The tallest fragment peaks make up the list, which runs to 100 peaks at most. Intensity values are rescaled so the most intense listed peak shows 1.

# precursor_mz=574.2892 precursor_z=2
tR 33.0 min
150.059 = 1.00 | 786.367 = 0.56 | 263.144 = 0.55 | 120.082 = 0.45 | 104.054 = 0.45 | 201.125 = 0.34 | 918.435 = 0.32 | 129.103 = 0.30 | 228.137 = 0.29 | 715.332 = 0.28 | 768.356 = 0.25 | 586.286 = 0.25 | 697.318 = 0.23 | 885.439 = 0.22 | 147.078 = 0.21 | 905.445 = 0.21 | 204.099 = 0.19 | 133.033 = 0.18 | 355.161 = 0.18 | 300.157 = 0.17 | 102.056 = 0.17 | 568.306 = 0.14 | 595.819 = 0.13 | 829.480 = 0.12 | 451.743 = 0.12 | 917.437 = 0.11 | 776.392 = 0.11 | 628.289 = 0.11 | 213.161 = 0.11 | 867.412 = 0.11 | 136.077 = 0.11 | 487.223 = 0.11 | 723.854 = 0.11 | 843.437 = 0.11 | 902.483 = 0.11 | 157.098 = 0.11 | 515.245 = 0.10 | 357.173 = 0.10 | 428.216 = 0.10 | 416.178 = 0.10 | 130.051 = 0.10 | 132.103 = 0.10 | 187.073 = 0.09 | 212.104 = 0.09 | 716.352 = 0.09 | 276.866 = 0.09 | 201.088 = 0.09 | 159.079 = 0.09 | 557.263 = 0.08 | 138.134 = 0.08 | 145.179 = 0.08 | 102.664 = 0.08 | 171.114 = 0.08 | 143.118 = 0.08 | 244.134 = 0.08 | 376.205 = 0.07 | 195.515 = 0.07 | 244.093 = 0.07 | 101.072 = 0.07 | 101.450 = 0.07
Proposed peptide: ASAEQVEAVIM (99%)
Formula: C48H82N12O18S | Calculated monoisotopic mass: 1146.5591 Da | Error: +4.2 ppm | Intensity explained: 45% | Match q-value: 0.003 | Observed mass: 1146.564 Da
Marked peaks:
imm Q 101.072
imm E 102.056
imm M 104.054
y1 150.059
b2 159.079
b3-18 212.104
y2 263.144
int VEA 300.157
int SAEQ 416.178
int AEQV 428.216
b5 487.223
b6 586.286
b7-18 697.318
b7 715.332
b8-18 768.356
b8 786.367
b9-18 867.412
b9 885.439

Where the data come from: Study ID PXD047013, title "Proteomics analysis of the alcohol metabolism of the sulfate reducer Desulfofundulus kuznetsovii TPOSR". The material is from Desulfofundulus sp. TPOSR. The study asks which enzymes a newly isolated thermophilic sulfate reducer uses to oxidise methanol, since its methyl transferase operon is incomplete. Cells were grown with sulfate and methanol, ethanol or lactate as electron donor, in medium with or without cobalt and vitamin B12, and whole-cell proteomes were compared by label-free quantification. Recorded for this sample: strain: TPOSR (DSM 110707); genome: GCF_011393055.1; material: cells; time: mid-exponential phase. Protease: trypsin. Run on Orbitrap Exploris 480, fragmented with HCD.